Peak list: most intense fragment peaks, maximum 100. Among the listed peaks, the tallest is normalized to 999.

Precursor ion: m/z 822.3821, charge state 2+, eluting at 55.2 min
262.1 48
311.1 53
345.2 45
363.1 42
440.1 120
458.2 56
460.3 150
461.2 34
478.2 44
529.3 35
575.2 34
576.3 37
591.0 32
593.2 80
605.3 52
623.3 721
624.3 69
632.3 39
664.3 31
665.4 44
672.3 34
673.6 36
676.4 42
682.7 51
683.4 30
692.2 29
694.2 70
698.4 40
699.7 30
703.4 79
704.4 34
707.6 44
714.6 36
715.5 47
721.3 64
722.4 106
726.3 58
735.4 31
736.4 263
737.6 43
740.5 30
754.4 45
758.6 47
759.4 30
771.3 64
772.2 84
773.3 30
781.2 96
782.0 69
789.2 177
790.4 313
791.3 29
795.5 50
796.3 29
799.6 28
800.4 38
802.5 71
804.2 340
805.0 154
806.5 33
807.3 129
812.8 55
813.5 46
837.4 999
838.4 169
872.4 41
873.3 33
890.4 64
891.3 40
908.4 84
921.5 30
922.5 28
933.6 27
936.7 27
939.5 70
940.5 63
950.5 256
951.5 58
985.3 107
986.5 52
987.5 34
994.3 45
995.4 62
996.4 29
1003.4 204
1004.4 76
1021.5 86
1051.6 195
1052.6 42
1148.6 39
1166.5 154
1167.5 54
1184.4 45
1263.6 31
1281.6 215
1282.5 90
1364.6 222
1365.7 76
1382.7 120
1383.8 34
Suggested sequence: M(ox)NTDDTITIYDVAR
Match probability: 99%
Close rivals: n/a
Share of listed intensity explained: 56% | Bonds covered: 10 of 13 | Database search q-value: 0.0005 | Measured neutral mass: 1642.750 Da | Order not fixed by the main ion series: M1-N2, V12-R14
What each peak is:
b2 262.1
y3 345.2
b3 363.1
y4 460.3
b4 478.2
b5-H2O 575.2
b5 593.2
y5-H2O 605.3
y5 623.3
y5 isotope 624.3
b6 694.2
y6 736.4
y6 isotope 737.6
b7-H2O 789.2
b7 807.3
y7 837.4
y7 isotope 838.4
b8-H2O 890.4
b8 908.4
y8 950.5
y8 isotope 951.5
b9-H2O 1003.4
b9 1021.5
y9 1051.6
y9 isotope 1052.6
y10-H2O 1148.6
b10-H2O or y10 1166.5
b10 1184.4
y11-H2O 1263.6
y11 1281.6
y12-H2O 1364.6
y12 1382.7
y12 isotope 1383.8

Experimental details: Digestion protease: trypsin. Acquisition: CID on LTQ Orbitrap Velos. Fragments were measured at unit resolution, so match them within 0.5 m/z.